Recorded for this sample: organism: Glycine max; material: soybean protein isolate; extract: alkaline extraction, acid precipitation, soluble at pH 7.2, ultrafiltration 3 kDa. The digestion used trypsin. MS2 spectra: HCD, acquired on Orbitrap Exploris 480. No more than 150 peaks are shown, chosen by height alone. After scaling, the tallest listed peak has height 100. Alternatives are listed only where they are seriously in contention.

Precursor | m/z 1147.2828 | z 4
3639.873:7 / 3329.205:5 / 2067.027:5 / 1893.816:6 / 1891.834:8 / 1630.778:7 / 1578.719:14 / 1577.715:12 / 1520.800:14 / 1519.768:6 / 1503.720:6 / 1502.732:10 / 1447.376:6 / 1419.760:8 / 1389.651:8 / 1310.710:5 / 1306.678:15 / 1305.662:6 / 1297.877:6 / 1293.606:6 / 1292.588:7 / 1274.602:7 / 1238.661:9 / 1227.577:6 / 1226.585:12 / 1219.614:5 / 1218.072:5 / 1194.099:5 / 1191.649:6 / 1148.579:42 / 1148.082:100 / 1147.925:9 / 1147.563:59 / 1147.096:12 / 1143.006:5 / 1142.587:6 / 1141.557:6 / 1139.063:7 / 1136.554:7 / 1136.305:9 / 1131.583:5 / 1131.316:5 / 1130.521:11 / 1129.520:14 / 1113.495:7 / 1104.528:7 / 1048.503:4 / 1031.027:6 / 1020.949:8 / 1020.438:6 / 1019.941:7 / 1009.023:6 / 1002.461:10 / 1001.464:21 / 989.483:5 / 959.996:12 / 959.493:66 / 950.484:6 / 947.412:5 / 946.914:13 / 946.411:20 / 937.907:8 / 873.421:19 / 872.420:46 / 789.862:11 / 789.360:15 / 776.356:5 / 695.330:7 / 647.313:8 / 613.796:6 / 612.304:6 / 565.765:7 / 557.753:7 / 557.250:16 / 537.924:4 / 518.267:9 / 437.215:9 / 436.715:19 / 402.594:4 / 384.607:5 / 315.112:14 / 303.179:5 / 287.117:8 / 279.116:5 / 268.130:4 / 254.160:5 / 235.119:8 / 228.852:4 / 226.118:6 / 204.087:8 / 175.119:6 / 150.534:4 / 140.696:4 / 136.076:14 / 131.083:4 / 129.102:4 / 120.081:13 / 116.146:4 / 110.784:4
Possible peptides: none found